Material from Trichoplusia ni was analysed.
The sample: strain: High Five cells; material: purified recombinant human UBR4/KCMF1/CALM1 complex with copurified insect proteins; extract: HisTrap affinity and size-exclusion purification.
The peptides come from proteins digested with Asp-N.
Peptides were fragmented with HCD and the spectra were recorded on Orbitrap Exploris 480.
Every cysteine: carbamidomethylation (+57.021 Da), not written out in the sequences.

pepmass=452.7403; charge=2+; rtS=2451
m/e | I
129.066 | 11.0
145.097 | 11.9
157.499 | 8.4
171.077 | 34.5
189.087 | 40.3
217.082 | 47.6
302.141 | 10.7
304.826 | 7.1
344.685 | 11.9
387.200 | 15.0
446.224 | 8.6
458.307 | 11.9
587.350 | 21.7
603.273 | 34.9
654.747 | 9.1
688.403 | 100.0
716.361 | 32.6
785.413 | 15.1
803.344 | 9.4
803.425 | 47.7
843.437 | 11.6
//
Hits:
#1 TDTERLIG (99%)
Precursor mass error: -0.1 ppm; Share of listed intensity explained: 75%; Cleavages seen: 6 of 7; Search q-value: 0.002; Specificity: one end was not made by the enzyme
Fragment assignments: 189.087: a2, 217.082: b2, 302.141: b5++, 387.200: int. TER, 458.307: y4, 587.350: y5, 603.273: b5, 688.403: y6, 716.361: b6, 785.413: y7-H2O, 803.425: y7